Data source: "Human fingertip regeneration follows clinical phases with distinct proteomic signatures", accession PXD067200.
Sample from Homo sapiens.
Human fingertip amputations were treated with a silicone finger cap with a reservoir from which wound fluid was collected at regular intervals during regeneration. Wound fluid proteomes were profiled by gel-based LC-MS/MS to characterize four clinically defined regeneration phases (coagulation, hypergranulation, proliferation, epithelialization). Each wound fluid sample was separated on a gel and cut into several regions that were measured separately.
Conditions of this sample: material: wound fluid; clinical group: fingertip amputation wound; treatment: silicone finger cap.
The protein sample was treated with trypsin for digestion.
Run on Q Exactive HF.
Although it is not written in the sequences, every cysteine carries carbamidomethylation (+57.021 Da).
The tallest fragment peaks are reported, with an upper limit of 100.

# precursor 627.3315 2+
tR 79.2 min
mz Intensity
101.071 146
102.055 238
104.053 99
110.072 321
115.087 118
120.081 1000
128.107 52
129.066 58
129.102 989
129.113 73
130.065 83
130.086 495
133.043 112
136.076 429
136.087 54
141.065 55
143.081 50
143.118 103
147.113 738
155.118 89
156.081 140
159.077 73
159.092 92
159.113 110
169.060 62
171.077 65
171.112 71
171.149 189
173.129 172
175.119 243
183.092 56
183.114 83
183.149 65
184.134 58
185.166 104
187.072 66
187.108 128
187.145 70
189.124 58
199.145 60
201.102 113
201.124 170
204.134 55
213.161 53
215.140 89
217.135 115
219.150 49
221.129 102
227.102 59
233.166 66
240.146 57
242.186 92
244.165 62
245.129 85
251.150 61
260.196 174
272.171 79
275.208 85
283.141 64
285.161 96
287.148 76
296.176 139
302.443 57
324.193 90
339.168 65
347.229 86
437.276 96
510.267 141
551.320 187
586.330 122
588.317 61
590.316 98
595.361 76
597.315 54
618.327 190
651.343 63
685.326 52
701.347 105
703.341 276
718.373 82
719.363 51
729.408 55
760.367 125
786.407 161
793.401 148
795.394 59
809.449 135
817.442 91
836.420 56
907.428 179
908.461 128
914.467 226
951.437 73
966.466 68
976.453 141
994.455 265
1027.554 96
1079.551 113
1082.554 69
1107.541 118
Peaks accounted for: 147.113 (y1); 260.196 (y2); 347.229 (y3); 551.320 (y5); 795.394 (y7); 908.461 (y8); 588.317 (b4); 703.341 (b5); 760.367 (b6); 907.428 (b7); 994.455 (b8); 1107.541 (b9); 129.102 (y1-H2O); 130.086 (y1-NH3); 242.186 (y2-H2O); 685.326 (b5-H2O); 976.453 (b8-H2O); 966.466 (a8); 1079.551 (a9); 618.327 (p-H2O^2); 102.055 (Imm-E); 120.081 (Imm-F); 129.113 (Imm-R)
Potential peptides:
  (ac)-FRIEDGFSLK (0.65)